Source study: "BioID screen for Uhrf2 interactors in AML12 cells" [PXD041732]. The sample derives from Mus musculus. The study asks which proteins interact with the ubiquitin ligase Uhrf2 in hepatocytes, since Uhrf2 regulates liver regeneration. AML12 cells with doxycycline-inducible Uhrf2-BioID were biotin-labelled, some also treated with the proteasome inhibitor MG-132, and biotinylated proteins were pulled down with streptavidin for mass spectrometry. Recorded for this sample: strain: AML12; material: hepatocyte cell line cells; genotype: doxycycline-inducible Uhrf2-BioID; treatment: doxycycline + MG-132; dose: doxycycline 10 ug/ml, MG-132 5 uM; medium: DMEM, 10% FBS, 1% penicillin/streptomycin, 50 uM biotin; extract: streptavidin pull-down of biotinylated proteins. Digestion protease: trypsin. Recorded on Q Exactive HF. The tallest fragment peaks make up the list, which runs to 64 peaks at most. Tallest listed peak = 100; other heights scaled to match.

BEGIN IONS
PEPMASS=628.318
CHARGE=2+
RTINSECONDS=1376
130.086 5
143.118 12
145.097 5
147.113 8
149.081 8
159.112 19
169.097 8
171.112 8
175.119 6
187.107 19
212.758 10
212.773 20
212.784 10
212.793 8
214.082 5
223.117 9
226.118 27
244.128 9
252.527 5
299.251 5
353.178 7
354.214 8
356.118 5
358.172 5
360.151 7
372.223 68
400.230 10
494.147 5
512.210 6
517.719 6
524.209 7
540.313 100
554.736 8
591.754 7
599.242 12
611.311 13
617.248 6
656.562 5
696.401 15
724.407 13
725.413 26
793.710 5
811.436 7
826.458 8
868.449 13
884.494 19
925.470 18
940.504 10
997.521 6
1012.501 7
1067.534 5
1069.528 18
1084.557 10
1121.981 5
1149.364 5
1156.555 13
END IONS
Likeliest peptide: VSGSGGDGVPAPQK
Confidence: high
PTMs: none; Chemical formula: C52H86N16O20; Explained intensity: 55%; Bond coverage: 11 of 13; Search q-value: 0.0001; Stretches of unproven order: P10-A11, P12-Q13
Ion assignments: 130.086 y1-NH3+, 147.113 y1+, 159.112 a2+, 169.097 b2-H2O+, 187.107 b2+, 226.118 b3-H2O+, 244.128 b3+, 354.214 y3-H2O+, 372.223 y3+, 540.313 y5+, 599.242 b8-H2O+, 617.248 b8+, 696.401 y7+, 811.436 y8+, 868.449 y9+, 925.470 y10+, 1012.501 y11+, 1069.528 y12+, 1156.555 y13+